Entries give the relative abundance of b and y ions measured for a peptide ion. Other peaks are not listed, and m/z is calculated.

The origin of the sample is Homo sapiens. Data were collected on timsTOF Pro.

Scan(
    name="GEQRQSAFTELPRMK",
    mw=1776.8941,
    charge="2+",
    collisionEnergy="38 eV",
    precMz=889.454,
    ions={531.307: (939, "y4"), 599.290: (689, "b5"), 686.322: (959, "b6"), 874.482: (539, "y7"), 904.427: (549, "b8"), 1021.550: (120, "y8"), 1092.587: (999, "y9"), 1134.517: (799, "b10")}
)

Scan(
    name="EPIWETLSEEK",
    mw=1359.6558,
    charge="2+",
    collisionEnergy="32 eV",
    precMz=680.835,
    ions={492.230: (364, "y4"), 526.266: (437, "b4"), 605.314: (364, "y5"), 706.362: (999, "y6"), 835.404: (243, "y7"), 1021.484: (166, "y8"), 1085.515: (174, "b9"), 1134.568: (344, "y9")}
)

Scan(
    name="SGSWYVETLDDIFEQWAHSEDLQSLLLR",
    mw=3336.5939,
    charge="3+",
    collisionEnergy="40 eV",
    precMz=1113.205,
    ions={401.287: (797, "y3"), 418.172: (969, "b4"), 581.235: (898, "b5"), 680.304: (999, "b6"), 809.346: (555, "b7"), 910.394: (757, "b8"), 912.966: (272, "y15^2"), 1023.478: (827, "b9"), 1100.555: (585, "y18^2"), 1158.069: (928, "y19^2"), 1265.135: (666, "y21^2"), 1329.656: (818, "y22^2"), 1460.722: (888, "y24^2")}
)